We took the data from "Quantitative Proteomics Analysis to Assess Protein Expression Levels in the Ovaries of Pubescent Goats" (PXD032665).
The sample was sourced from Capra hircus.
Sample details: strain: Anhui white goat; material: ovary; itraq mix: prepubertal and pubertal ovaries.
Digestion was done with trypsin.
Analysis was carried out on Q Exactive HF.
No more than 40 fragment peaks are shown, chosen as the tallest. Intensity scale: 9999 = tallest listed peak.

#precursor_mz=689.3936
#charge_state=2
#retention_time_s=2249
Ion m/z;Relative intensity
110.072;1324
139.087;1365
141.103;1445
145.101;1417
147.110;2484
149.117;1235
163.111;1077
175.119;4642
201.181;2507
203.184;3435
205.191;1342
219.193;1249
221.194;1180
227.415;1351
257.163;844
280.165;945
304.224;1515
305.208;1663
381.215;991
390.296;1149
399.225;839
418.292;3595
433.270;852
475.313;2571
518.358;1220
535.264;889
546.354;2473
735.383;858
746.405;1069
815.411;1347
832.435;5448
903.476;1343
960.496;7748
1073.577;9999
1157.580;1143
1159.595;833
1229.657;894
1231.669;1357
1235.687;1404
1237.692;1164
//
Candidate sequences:
- (itraq8)-LGAPSITC(cam)VR [0.99]
Mods: an iTRAQ 8-plex tag on the N-terminus and carbamidomethylation on C8; Elemental formula: C52[13C]7H104N17[15N]O17S; Calculated mass: 1376.7753 Da; Precursor error: -1.9 ppm; Intensity explained: 44%; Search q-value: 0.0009; Precursor neutral mass: 1376.773 Da
Peak labels: y1 (175.119) | y4 (535.264) | y6 (735.383) | y7 (832.435) | y8 (903.476) | y9 (960.496) | b1 (418.292) | b2 (475.313) | b3 (546.354) | y2-NH3 (257.163) | y7-NH3 (815.411) | a1 (390.296) | a3 (518.358) | int(PSIT) (399.225)